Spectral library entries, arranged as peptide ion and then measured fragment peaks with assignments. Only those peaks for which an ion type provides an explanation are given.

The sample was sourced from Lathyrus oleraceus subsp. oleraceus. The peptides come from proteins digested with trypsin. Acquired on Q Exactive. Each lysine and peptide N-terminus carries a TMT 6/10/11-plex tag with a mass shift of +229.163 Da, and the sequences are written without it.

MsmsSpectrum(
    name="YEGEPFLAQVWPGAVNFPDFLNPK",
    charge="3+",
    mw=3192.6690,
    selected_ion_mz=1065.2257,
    ions=[(120.081, 12.8, "immonium F"), (136.076, 3.4, "immonium Y"), (155.081, 14.7, "PG internal"), (159.092, 15.8, "immonium W"), (185.092, 2.8, "PD-CO internal"), (185.128, 3.4, "LA internal"), (200.103, 9.5, "AQ internal"), (200.140, 3.3, "QV-CO internal"), (213.087, 10.3, "PD internal"), (214.119, 3.6, "VN internal"), (217.134, 8.8, "PF-CO internal"), (226.119, 27.8, "PGA internal"), (228.134, 2.9, "QV internal"), (230.170, 34.6, "tag ion"), (245.129, 4.4, "PF internal"), (285.155, 2.1, "AVN internal"), (325.187, 7.2, "LNP internal"), (358.211, 4.1, "PFL internal"), (360.155, 9.4, "FPD internal"), (361.188, 2.1, "VNF internal"), (365.238, 5.6, "a(1)"), (376.276, 26.7, "y(1)"), (393.234, 5.8, "b(1)"), (429.251, 3.9, "PFLA internal"), (439.231, 7.4, "PGAVN internal"), (473.242, 2.9, "PDFL internal"), (473.329, 100.0, "y(2)"), (494.281, 2.4, "a(2)"), (522.275, 11.1, "b(2)"), (557.308, 6.4, "PFLAQ internal"), (579.297, 5.3, "b(3)"), (586.299, 8.4, "PGAVNF internal"), (587.284, 3.6, "PDFLN internal"), (587.369, 20.1, "y(3)"), (680.346, 12.7, "a(4)"), (700.456, 8.1, "y(4)"), (708.340, 99.9, "b(4)"), (805.392, 31.6, "b(5)"), (847.526, 7.4, "y(5)"), (924.464, 16.1, "a(6)"), (934.447, 4.3, "b(6)-H2O"), (952.461, 78.3, "b(6)"), (962.551, 4.3, "y(6)"), (1042.582, 3.0, "y(7)-NH3"), (1059.602, 19.1, "y(7)"), (1136.585, 23.7, "b(8)"), (1264.646, 29.1, "b(9)"), (1363.707, 5.2, "b(10)")]
)
Match probability: 90%

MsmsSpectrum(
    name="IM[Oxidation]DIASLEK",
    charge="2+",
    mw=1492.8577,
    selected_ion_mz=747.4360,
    ions=[(230.170, 100.0, "tag ion"), (315.259, 44.4, "a(1)"), (343.254, 19.4, "b(1)"), (376.275, 27.1, "y(1)"), (426.291, 4.1, "b(2)-CH4SO"), (487.306, 5.3, "y(2)-H2O"), (505.318, 14.9, "y(2)"), (541.318, 48.9, "b(3)-CH4SO"), (600.392, 7.1, "y(3)-H2O"), (605.315, 9.2, "b(3)"), (618.402, 9.7, "y(3)"), (654.403, 10.8, "b(4)-CH4SO"), (705.436, 17.9, "y(4)"), (725.438, 14.7, "b(5)-CH4SO"), (776.471, 14.2, "y(5)"), (812.471, 11.8, "b(6)-CH4SO"), (889.556, 13.4, "y(6)"), (925.557, 4.0, "b(7)-CH4SO"), (1004.582, 3.1, "y(7)"), (1054.599, 5.0, "b(8)-CH4SO"), (1087.619, 13.3, "y(8)-CH4SO")]
)
Match probability: 99%